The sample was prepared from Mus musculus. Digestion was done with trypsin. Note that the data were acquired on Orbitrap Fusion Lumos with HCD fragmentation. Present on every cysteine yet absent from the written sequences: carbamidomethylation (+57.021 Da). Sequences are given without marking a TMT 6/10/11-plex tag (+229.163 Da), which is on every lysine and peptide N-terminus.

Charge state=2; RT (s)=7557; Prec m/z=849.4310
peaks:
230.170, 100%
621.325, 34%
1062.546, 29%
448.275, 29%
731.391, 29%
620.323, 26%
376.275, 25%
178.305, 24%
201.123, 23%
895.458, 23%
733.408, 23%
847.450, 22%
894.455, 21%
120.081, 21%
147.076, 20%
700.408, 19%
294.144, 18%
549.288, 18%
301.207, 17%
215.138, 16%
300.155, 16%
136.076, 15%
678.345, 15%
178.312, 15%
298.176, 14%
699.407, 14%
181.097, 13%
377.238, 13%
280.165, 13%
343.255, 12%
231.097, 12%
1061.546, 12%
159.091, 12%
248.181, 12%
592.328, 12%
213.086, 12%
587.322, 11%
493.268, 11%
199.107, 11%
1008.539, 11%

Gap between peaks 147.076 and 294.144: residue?
The residue matching the gap of 147.068 is phenylalanine (F), residue mass 147.068.

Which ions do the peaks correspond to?
120.081  imm. F
147.076  y1
230.170  cleaved tag
294.144  y2
377.238  b1
549.288  b3
592.328  a4
620.323  b4
733.408  b5
847.450  b6
1061.546  b8

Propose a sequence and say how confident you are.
{"FDGALNVDLTEFQ": 0.99}

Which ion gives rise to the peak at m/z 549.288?
Peak m/z 549.288 -> b3: the first 3 residues (FDG), charge 1+.

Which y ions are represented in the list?
y1 and y2.